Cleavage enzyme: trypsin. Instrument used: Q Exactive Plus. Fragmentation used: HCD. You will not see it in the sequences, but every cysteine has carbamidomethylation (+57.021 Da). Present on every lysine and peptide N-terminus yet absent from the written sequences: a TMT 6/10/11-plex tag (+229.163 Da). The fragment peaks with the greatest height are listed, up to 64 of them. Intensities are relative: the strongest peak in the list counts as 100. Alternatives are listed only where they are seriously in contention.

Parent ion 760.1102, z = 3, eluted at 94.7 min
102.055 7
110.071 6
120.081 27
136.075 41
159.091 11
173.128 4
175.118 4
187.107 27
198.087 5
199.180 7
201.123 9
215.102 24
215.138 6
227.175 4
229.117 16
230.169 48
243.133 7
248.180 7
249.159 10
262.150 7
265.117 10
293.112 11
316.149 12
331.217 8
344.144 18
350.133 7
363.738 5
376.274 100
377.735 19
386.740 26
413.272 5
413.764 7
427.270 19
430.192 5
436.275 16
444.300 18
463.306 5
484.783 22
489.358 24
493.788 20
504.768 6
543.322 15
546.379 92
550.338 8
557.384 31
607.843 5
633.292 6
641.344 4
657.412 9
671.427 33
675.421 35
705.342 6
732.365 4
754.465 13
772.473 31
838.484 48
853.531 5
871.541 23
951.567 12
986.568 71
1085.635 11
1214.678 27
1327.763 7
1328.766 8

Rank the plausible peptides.
TLLNTVDVELIYEGIK (confidence 0.99)

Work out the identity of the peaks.
376.274,y(1) +K
489.358,y(2) +I
546.379,y(3) +G
675.421,y(4) +E
838.484,y(5) +Y
951.567,y(6) +I
331.217,b(1) +T
444.300,b(2) +L
557.384,b(3) +L
671.427,b(4) +N
772.473,b(5) +T
871.541,b(6) +V
986.568,b(7) +D
1085.635,b(8) +V
1214.678,b(9) +E
1327.763,b(10) +L
657.412,y(4)-H2O
754.465,b(5)-H2O
853.531,b(6)-H2O
173.128,TV-CO internal
187.107,VD-CO internal
199.180,LL-CO internal
201.123,TV internal
215.102,VD internal
215.138,EL-CO internal
227.175,LL internal
229.117,VE internal
243.133,EL internal
265.117,YE-CO internal
293.112,YE internal
316.149,TVD internal
344.144,DVE internal
350.133,YEG internal
430.192,NTVD internal
102.055,E immonium
136.075,Y immonium
230.169,whole tag
1328.766,b(10) isotope